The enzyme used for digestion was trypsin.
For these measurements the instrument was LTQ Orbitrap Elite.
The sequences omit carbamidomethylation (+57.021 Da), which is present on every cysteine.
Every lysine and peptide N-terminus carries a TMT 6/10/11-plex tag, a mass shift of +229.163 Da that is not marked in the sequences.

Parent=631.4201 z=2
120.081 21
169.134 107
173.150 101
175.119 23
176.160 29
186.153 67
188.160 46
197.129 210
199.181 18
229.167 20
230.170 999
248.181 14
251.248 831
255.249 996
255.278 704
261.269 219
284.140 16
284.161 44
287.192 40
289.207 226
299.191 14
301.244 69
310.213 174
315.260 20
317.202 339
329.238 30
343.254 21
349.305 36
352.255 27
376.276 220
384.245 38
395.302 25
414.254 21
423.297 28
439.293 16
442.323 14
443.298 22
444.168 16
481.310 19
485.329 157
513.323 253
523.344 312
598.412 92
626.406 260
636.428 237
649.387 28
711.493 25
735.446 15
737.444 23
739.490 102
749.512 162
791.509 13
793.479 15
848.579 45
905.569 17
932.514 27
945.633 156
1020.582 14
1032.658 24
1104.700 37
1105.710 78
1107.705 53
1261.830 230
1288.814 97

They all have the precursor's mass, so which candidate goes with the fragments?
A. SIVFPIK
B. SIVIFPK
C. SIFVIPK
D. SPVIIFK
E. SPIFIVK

Best fit: D
b and y ions matched: 3 for A, 3 for B, 3 for C, 11 for D and 5 for E.

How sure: 99%
What each peak is: 120.081: immonium F | 230.170: intact tag | 289.207: a1 | 310.213: int. PVI | 317.202: b1 | 376.276: y1 | 414.254: b2 | 423.297: int. PVII | 485.329: a3 | 513.323: b3 | 523.344: y2 | 598.412: a4 | 626.406: b4 | 636.428: y3 | 711.493: a5 | 739.490: b5 | 749.512: y4 | 848.579: y5 | 945.633: y6 | 1261.830: parent